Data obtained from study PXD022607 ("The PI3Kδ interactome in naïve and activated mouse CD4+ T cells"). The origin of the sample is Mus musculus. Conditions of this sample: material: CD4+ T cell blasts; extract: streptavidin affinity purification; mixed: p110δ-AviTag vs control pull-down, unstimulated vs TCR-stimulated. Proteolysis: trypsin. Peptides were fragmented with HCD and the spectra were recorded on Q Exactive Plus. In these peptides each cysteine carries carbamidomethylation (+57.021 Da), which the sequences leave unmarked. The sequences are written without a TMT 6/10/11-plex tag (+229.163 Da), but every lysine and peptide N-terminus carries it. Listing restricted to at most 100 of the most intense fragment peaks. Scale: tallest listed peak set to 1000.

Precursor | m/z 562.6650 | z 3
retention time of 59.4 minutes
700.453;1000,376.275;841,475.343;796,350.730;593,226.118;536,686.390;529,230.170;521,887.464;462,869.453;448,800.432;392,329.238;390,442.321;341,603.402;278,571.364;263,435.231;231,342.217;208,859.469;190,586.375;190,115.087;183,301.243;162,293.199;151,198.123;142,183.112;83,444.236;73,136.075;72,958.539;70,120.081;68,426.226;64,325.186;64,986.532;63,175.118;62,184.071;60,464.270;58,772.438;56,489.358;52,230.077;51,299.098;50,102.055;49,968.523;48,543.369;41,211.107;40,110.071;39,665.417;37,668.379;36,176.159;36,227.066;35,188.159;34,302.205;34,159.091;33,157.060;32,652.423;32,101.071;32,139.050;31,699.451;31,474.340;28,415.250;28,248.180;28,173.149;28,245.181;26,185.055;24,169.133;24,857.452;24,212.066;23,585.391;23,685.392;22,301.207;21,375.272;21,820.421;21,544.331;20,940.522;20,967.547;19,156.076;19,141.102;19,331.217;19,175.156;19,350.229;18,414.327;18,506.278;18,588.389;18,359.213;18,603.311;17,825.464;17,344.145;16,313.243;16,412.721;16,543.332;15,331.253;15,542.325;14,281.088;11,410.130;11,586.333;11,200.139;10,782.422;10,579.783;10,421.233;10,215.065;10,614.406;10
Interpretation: VLEDNSVPQVK
P(correct): 0.99
Modifications: only the fixed ones; Chemical formula: C69[13C]8H130N16[15N]2O23; Theoretical neutral mass: 1684.9765 Da; Share of listed intensity explained: 79%; Cleavages seen: 10 of 10; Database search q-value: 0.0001; Source protein: Pyruvate dehydrogenase E1 component subunit beta, mitochondrial (Pdhb, Q9D051); Position in protein: 337-347; Precursor neutral mass: 1684.973 Da
Peak annotations: 376.275 [y1], 475.343 [y2], 603.402 [y3], 302.205 [y3²⁺], 700.453 [y4], 350.730 [y4²⁺], 329.238 [b1], 442.321 [b2], 571.364 [b3], 686.390 [b4], 800.432 [b5], 887.464 [b6], 986.532 [b7], 585.391 [y3-H2O], 586.375 [y3-NH3], 342.217 [y4-NH3²⁺], 668.379 [b4-H2O], 782.422 [b5-H2O], 869.453 [b6-H2O], 968.523 [b7-H2O], 301.243 [a1], 414.327 [a2], 543.369 [a3], 772.438 [a5], 859.469 [a6], 958.539 [a7], 198.123 [PQ-CO internal], 226.118 [PQ internal], 230.077 [DN internal], 325.186 [VPQ internal], 101.071 [imm. Q], 102.055 [imm. E], 230.170 [whole tag]